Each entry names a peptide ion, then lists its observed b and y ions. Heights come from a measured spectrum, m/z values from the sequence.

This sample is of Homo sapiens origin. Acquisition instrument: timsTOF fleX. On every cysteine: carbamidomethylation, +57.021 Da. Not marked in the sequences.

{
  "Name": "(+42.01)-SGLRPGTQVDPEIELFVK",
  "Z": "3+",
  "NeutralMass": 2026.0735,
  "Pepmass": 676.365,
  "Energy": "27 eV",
  "m_z": [300.155, 456.257, 469.756, 487.781, 506.334, 527.270, 545.295, 575.796, 635.376, 658.858, 696.859, 711.378, 748.460, 786.419, 839.437, 877.503, 938.505, 949.523, 974.556, 1053.532, 1089.583, 1188.651],
  "i": [0.43, 0.40, 0.59, 0.73, 0.32, 0.84, 0.65, 0.56, 0.48, 0.42, 1.00, 0.39, 0.20, 0.43, 0.62, 0.14, 0.49, 0.72, 0.24, 0.45, 0.66, 0.13],
  "ion": ["b3", "b4", "b9++", "y8++", "y4", "b10++", "y9++", "b11++", "y5", "y11++", "b13++", "b7", "y6", "y14++", "b8", "y7", "b9", "y17++", "y8", "b10", "y9", "y10"]
}

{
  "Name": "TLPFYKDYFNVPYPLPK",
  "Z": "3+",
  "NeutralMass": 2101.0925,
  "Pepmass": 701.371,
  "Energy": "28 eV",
  "m_z": [312.192, 357.713, 454.302, 459.260, 588.292, 617.366, 645.314, 714.419, 740.895, 813.487, 873.432, 895.961, 927.530, 944.488, 1028.509, 1175.577, 1289.620],
  "i": [0.30, 0.62, 0.34, 0.36, 0.49, 0.33, 0.48, 0.60, 0.33, 0.27, 0.80, 0.52, 0.36, 1.00, 0.36, 0.33, 0.20],
  "ion": ["b3", "y6++", "y4", "b4", "b9++", "y5", "b10++", "y6", "y12++", "y7", "b14++", "y14++", "y8", "y15++", "b8", "b9", "b10"]
}

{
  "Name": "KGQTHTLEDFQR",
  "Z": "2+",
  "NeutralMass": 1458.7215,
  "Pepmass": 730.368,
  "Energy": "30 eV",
  "m_z": [450.246, 565.273, 694.315, 908.447, 1010.490, 1045.506],
  "i": [1.00, 0.30, 0.59, 0.47, 0.68, 0.51],
  "ion": ["y3", "y4", "y5", "y7", "b9", "y8"]
}

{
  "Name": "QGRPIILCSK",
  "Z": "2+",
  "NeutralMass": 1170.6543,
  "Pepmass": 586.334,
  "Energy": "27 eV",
  "m_z": [234.145, 342.188, 394.175, 507.260, 552.325, 665.409, 778.493, 938.524, 1025.556],
  "i": [0.89, 0.91, 0.72, 0.38, 0.82, 1.00, 0.55, 0.46, 0.51],
  "ion": ["y2", "b3", "y3", "y4", "b5", "b6", "b7", "b8", "b9"]
}

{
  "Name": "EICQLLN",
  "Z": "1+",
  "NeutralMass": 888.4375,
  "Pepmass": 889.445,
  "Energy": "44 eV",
  "m_z": [403.165, 487.287, 531.223, 644.307, 647.318, 757.391],
  "i": [0.45, 0.31, 0.41, 1.00, 0.54, 0.48],
  "ion": ["b3", "y4", "b4", "b5", "y5", "b6"]
}